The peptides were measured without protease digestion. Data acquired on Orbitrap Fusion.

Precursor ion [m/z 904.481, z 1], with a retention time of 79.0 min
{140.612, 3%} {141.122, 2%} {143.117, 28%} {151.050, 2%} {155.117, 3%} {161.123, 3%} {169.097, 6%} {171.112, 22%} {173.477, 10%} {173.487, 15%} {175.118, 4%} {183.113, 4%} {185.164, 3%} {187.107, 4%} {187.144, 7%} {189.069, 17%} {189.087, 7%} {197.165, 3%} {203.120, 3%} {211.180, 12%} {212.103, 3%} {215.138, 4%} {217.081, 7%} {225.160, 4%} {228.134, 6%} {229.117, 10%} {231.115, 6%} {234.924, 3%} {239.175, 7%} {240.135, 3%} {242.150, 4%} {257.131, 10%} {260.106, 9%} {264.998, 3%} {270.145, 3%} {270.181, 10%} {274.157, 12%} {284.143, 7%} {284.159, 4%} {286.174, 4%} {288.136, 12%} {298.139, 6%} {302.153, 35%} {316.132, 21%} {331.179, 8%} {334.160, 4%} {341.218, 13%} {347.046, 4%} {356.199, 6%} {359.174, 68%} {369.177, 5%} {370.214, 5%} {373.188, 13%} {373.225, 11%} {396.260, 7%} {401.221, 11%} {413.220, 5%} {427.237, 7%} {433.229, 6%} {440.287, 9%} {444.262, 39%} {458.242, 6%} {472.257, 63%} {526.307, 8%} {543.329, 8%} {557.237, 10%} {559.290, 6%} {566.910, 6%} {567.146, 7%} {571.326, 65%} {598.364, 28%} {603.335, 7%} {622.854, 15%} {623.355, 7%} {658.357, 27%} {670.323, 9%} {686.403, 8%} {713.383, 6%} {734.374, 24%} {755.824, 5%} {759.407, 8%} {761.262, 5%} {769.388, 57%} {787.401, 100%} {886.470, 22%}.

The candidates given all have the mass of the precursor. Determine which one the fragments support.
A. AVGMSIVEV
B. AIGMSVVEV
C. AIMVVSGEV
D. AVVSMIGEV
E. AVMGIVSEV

E

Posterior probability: 99%
Fragment annotation:
334.160	y3
433.229	y4
603.335	y6
734.374	y7
171.112	b2
302.153	b3
359.174	b4
472.257	b5
571.326	b6
658.357	b7
787.401	b8
229.117	y2-H2O
769.388	b8-H2O
143.117	a2
274.157	a3
331.179	a4
444.262	a5
543.329	a6
759.407	a8
886.470	prec-H2O
169.097	int. VS-H2O
187.107	int. VS
189.069	int. MG
189.087	int. SE-CO
203.120	int. VM-CO
217.081	int. SE
231.115	int. VM
270.181	int. GIV
288.136	int. VMG
401.221	int. VMGI